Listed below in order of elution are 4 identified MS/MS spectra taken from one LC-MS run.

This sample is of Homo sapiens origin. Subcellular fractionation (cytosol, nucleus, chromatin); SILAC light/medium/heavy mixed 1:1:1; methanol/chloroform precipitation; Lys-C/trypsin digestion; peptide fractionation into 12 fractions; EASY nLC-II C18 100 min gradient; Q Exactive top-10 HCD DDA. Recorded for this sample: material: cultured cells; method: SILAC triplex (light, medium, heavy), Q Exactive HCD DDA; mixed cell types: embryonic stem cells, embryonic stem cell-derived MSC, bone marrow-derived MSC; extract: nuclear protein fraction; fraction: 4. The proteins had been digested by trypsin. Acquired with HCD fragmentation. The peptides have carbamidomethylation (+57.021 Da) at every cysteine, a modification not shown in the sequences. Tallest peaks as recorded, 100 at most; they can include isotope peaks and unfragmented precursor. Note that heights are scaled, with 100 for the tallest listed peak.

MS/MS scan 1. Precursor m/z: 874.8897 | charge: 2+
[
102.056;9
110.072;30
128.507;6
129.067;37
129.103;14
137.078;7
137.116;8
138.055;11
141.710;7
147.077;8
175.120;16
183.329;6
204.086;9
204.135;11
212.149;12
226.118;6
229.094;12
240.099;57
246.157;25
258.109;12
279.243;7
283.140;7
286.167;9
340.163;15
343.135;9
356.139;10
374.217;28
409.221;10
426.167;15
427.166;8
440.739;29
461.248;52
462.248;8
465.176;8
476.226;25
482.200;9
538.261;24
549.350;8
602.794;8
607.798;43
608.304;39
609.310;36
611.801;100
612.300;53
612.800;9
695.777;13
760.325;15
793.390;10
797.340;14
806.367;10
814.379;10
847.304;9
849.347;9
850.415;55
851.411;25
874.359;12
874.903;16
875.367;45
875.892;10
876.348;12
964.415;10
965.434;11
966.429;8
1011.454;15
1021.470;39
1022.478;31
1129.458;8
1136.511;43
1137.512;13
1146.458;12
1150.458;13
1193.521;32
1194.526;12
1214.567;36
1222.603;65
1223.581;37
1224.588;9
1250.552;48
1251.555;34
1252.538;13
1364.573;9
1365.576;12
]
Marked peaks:
175.12  y(1) +R
246.16  y(2) +A
374.22  y(3) +Q
461.25  y(4) +S
793.39  y(8)
850.42  y(9) +G
1021.47  y(11) +GN
1136.51  y(12) +N[+0.9840]
1193.52  y(13) +G
1250.55  y(14) +G
1364.57  y(15) +N
482.20  b(6)-NH3
129.10  a(2)
229.09  int. GGN
343.14  int. GGNN
462.25  y(4) 13C
851.41  y(9) 13C
1022.48  y(11) 13C
1137.51  y(12) 13C
1194.53  y(13) 13C
1251.56  y(14) 13C
1365.58  y(15) 13C
Best match: GVGGNNGGN[+0.9840]GNGGGAFSQAR
Match probability: 90%
Not ruled out: GVGGNNGGNGN[+0.9840]GGGAFSQAR - 10%
Too few site-determining ions to place the modification firmly.
Formula: C68H105N27O28; Source protein: Transcription factor Sp1 (SP1, P08047); Location: 20-39; Residues the ladder does not order: G1-N5, G10-N11, G13-F16

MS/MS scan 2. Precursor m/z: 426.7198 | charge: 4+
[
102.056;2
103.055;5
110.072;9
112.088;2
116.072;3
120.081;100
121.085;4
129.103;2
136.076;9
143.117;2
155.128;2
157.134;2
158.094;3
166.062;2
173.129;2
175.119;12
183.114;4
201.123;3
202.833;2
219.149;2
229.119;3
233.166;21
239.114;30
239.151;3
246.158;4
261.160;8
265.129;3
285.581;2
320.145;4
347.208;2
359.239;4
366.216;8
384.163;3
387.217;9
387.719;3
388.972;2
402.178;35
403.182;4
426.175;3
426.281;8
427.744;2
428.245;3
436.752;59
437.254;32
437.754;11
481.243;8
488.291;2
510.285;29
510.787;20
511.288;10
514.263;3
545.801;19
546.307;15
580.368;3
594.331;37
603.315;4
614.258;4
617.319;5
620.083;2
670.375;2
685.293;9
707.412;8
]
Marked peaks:
175.12  y(1) +R
246.16  y(2) +A
359.24  y(3) +L
488.29  y(4) +E
617.32  y(5) +E
387.22  y(6)^2 +R
436.75  y(7)^2 +V
510.29  y(8)^2 +F
545.80  y(9)^2 +A
603.32  y(10)^2 +D
239.11  b(2) +TH
402.18  b(3) +Y
614.26  b(5) +PD
685.29  b(6) +A
158.09  y(1)-NH3
384.16  b(3)-H2O
514.26  int. VREE
102.06  immonium E
110.07  immonium H
112.09  immonium R-NH3
120.08  immonium F
136.08  immonium Y
121.09  immonium F 13C
387.72  y(6)^2 13C
403.18  b(3) 13C
437.25  y(7)^2 13C
437.75  y(7)^2 13C2
510.79  y(8)^2 13C
511.29  y(8)^2 13C2
546.31  y(9)^2 13C
Best match: THYPDAFVREELAR
Match probability: 99%
Formula: C76H114N22O23; Source protein: Paired mesoderm homeobox protein 2 (PRRX2, Q99811); Location: 126-139; Residues the ladder does not order: T1-H2

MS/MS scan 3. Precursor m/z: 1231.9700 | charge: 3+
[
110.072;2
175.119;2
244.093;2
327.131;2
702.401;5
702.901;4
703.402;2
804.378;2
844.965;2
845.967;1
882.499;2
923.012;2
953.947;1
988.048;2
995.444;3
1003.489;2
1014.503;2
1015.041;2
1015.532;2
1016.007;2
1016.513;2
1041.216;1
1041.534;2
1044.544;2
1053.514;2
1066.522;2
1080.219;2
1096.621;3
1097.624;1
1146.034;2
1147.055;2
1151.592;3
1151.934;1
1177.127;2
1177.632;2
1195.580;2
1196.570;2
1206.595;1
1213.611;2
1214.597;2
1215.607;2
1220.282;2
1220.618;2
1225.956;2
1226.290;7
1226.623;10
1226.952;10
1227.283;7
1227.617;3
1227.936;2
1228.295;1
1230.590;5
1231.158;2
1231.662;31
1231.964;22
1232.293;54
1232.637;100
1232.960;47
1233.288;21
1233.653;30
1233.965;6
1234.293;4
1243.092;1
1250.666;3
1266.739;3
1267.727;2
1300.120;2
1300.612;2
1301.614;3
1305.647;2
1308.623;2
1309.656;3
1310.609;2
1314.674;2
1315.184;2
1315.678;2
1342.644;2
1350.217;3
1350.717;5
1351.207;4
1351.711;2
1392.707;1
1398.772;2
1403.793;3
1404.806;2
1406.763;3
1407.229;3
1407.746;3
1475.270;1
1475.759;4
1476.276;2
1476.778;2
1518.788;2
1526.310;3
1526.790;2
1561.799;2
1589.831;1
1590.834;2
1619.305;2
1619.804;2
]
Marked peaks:
175.12  y(1) +R
882.50  y(8)
1096.62  y(10) +TL
1266.74  y(12) +GL
1403.79  y(13) +H
702.40  y(13)^2
1589.83  y(15) +AD
844.97  y(16)^2 +V
923.01  y(18)^2 +GV
1314.67  y(24)^2
1350.22  y(25)^2 +A
1406.76  y(26)^2 +L
1475.27  y(27)^2 +H
244.09  b(2) +NE
1066.52  b(10)
1195.58  b(11) +E
1342.64  b(12) +F
804.38  b(14)^2 +HQ
953.95  b(17)^2 +IEG
1003.49  b(18)^2 +V
1146.03  b(21)^2 +VAD
1214.60  b(22)^2 +H
1243.09  b(23)^2 +G
327.13  b(3)-H2O
1225.96  prec-H2O^3
1226.29  prec-NH3^3
1231.96  prec^3
110.07  immonium H
702.90  y(13)^2 13C
703.40  y(13)^2 13C2
1097.62  y(10) 13C
1226.62  prec-NH3^3 13C
1226.95  prec-NH3^3 13C2
1227.28  prec-NH3^3 13C3
1232.29  prec^3 13C
1232.64  prec^3 13C2
1315.18  y(24)^2 13C
1315.68  y(24)^2 13C2
1350.72  y(25)^2 13C
1351.21  y(25)^2 13C2
1351.71  y(25)^2 13C3
1404.81  y(13) 13C
1475.76  y(27)^2 13C
1590.83  y(15) 13C
Best match: NETLDATHLAEFHQIEGVVADHGLTLGHLMGVLR
Match probability: 99%
Formula: C162H257N47O50S; Source protein: Phenylalanine--tRNA ligase alpha subunit (FARSA, Q9Y285); Location: 359-392; Residues the ladder does not order: N1-E2, T3-T7, H13-Q14, I15-E16, A20-D21, T25-L26, G27-L33

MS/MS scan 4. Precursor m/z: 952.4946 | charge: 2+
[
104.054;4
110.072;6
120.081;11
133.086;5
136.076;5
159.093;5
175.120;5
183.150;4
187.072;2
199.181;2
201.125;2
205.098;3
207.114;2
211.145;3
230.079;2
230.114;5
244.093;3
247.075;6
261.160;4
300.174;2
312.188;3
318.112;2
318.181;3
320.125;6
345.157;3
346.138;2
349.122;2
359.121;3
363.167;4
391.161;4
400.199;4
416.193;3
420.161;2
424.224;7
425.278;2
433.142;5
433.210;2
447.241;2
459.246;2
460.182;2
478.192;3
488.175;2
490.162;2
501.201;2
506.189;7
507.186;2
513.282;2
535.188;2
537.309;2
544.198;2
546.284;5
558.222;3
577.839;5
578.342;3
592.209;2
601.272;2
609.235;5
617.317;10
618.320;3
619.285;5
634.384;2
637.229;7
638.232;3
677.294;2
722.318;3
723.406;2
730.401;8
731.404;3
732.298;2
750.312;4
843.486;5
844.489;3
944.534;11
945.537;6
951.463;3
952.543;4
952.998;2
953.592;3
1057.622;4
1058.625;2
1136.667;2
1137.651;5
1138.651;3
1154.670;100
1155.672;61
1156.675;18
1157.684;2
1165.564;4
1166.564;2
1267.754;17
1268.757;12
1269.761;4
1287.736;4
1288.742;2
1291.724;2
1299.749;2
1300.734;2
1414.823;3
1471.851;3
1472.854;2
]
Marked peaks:
175.12  y(1) +R
459.25  y(3) +FH
546.28  y(4) +S
617.32  y(5) +A
730.40  y(6) +I
843.49  y(7) +L
944.53  y(8) +T
1057.62  y(9) +I
1154.67  y(10) +P
577.84  y(10)^2
1267.75  y(11) +L
634.38  y(11)^2
1414.82  y(12) +F
1471.85  y(13) +G
247.08  b(2) +MD
318.11  b(3) +A
433.14  b(4) +D
490.16  b(5) +G
637.23  b(6) +F
750.31  b(7) +L
1136.67  y(10)-H2O
1137.65  y(10)-NH3
732.30  b(7)-H2O
609.24  a(6)
722.32  a(7)
183.15  int. LP-CO
187.07  int. DA
205.10  int. GF
211.15  int. LP
244.09  int. ADG
261.16  int. FL
318.18  int. GFL
320.13  int. DGF
359.12  int. DADG
391.16  int. ADGF
425.28  int. LPIT
433.21  int. DGFL
104.05  immonium M
110.07  immonium H
120.08  immonium F
578.34  y(10)^2 13C
618.32  y(5) 13C
638.23  b(6) 13C
731.40  y(6) 13C
844.49  y(7) 13C
945.54  y(8) 13C
1058.63  y(9) 13C
1138.65  y(10)-NH3 13C
1155.67  y(10) 13C
1156.68  y(10) 13C2
1157.68  y(10) 13C3
1268.76  y(11) 13C
1269.76  y(11) 13C2
1472.85  y(13) 13C
Best match: MDADGFLPITLIASFHR
Match probability: 99%
Formula: C87H134N22O24S; Source protein: La-related protein 1 (LARP1, Q6PKG0); Location: 430-446; Residues the ladder does not order: M1-D2, F15-H16